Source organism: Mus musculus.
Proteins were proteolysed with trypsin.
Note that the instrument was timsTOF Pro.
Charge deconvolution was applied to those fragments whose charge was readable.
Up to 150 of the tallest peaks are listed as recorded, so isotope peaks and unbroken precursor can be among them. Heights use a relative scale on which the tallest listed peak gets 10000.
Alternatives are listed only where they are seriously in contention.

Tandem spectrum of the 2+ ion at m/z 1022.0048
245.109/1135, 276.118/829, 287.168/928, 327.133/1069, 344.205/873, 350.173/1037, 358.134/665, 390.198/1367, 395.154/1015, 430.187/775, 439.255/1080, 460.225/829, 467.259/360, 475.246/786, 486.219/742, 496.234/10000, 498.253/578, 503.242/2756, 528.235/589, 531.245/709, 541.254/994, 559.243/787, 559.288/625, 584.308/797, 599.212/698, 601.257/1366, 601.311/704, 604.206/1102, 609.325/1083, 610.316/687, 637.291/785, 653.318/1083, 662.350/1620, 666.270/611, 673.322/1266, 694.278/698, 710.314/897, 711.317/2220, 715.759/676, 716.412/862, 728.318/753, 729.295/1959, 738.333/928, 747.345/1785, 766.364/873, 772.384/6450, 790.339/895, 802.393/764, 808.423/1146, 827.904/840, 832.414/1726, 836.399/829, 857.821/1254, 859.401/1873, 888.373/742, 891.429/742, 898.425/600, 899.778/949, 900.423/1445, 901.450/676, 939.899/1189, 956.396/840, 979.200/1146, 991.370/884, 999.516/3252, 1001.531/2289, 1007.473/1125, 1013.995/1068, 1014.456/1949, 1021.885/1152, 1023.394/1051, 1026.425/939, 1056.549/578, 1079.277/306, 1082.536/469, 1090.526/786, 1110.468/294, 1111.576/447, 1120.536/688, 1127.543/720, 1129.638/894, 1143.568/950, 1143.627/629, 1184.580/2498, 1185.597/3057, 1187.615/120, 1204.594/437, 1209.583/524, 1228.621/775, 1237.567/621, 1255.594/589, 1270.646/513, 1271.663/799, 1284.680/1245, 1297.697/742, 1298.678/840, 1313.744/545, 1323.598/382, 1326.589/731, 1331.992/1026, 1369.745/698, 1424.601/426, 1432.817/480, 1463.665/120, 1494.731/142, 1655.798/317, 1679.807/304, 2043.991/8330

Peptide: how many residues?
A total of 18 residues.

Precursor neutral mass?
That works out to 2041.995 Da: (m/z − 1.00728) × 2.

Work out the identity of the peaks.
y(4) at 496.234; y(5) +I at 609.325; y(6) +Y at 772.384; y(8) +VQ at 999.516; y(10) +GQ at 1184.580; y(11) +L at 1297.697; y(14)^2 +NDQ at 827.904; b(3) +STS at 276.118; b(5) +LN at 503.242; b(8) +DQL at 859.401; b(11) +GQV at 1143.568; y(2)-NH3 at 245.109; b(5)-NH3 at 486.219; b(6)-NH3 at 601.257; b(7)-H2O at 728.318; b(7)-NH3 at 729.295; b(9)-H2O at 898.425; a(5) at 475.246; internal-NDQ at 358.134

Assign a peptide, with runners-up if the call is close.
STSLNDQLGQVQYIFSDK
Confidence: 99%

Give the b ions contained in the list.
b3, b5, b8 and b11.

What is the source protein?
Phospholipid-transporting ATPase IK (Atp8b3, Q6UQ17), residues 391 to 408.

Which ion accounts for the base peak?
m/z 496.234 is identified as y(4), representing the last 4 residues (FSDK), charge 1+.